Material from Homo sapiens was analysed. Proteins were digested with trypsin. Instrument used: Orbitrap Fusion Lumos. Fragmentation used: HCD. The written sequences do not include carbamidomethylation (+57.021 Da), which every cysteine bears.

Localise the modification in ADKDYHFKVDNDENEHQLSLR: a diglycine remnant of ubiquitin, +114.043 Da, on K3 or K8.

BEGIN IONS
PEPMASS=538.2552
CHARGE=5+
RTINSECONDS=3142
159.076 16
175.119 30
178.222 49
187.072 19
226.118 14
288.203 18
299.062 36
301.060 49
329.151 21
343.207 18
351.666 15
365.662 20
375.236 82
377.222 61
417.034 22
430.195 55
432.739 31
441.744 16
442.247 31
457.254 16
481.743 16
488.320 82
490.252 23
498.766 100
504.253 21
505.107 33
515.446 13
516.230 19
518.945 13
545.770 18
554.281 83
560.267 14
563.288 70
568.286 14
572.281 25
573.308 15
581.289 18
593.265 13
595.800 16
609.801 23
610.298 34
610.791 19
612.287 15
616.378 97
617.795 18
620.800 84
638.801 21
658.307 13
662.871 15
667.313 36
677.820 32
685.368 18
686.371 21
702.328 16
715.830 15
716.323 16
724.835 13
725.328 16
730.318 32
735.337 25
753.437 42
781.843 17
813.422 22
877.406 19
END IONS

K8 accounts for b6²⁺ at 365.662, b4 at 430.195 and b6 at 730.318, which K3 cannot do. The modified site is K8, giving ADKDYHFK[GG]VDNDENEHQLSLR.

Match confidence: 0.98
Peaks accounted for: 175.119: y1; 288.203: y2; 375.236: y3; 488.320: y4; 616.378: y5; 753.437: y6; 377.222: y6²⁺; 441.744: y7²⁺; 498.766: y8²⁺; 563.288: y9²⁺; 620.800: y10²⁺; 677.820: y11²⁺; 735.337: y12²⁺; 187.072: b2; 430.195: b4; 730.318: b6; 365.662: b6²⁺; 560.267: b8²⁺; 609.801: b9²⁺; 667.313: b10²⁺; 781.843: b12²⁺; 432.739: y7-H2O²⁺; 490.252: y8-NH3²⁺; 554.281: y9-H2O²⁺; 612.287: y10-NH3²⁺; 658.307: b10-H2O²⁺; 159.076: a2; 610.298: b9²⁺+i